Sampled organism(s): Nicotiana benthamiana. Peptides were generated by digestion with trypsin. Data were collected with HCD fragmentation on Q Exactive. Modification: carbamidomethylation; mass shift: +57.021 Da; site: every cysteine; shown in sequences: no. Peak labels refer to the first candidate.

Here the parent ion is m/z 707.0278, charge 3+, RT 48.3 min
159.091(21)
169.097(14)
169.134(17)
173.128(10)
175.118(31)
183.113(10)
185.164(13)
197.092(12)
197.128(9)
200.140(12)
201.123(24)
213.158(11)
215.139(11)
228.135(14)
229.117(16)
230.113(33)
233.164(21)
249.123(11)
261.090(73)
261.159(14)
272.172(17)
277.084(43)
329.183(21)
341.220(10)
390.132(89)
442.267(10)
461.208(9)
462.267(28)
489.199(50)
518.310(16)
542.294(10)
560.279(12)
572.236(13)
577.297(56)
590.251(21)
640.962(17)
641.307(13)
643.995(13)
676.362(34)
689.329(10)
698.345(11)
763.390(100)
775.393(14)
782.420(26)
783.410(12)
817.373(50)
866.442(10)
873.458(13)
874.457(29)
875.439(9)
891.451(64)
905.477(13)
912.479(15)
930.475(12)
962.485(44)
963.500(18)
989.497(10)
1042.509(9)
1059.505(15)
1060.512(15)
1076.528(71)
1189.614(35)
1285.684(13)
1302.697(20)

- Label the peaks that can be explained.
  175.118 -> y1 +R, 462.267 -> y4 +STV, 577.297 -> y5 +D, 676.362 -> y6 +V, 763.390 -> y7 +S, 891.451 -> y8 +Q, 962.485 -> y9 +A, 1076.528 -> y10 +N, 1189.614 -> y11 +L, 1302.697 -> y12 +L, 261.090 -> b2 +[Acetyl]-AM[Oxidation], 390.132 -> b3 +E, 489.199 -> b4 +V, 590.251 -> b5 +T, 817.373 -> b7 +QV, 1059.505 -> y10-NH3, 1285.684 -> y12-NH3, 197.092 -> b2-CH4SO, 572.236 -> b5-H2O, 461.208 -> a4, 173.128 -> internal VT-CO, 183.113 -> internal VT-H2O, 185.164 -> internal VL-CO, 200.140 -> internal QV-CO, 201.123 -> internal VT, 213.158 -> internal VL, 228.135 -> internal QV, 229.117 -> internal EV, 230.113 -> internal TQ, 277.084 -> internal M[Oxidation]E, 329.183 -> internal VTQ, 341.220 -> internal QVL, 442.267 -> internal TQVL, 1060.512 -> y10-NH3 iso1

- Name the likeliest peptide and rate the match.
  [Acetyl]-AM[Oxidation]EVTQVLLNAQSVDSTVR
Probability correct: 0.99
Next best: none close

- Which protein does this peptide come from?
  Importin subunit beta-1-like (LOC104232625, A0A1U7X3B9, Nicotiana sylvestris), residues 2 to 20 (shared; other genes: 1).

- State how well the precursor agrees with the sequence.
  The calculated m/z is 707.0282, so the error is -0.5 ppm.

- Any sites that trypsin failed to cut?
  Zero.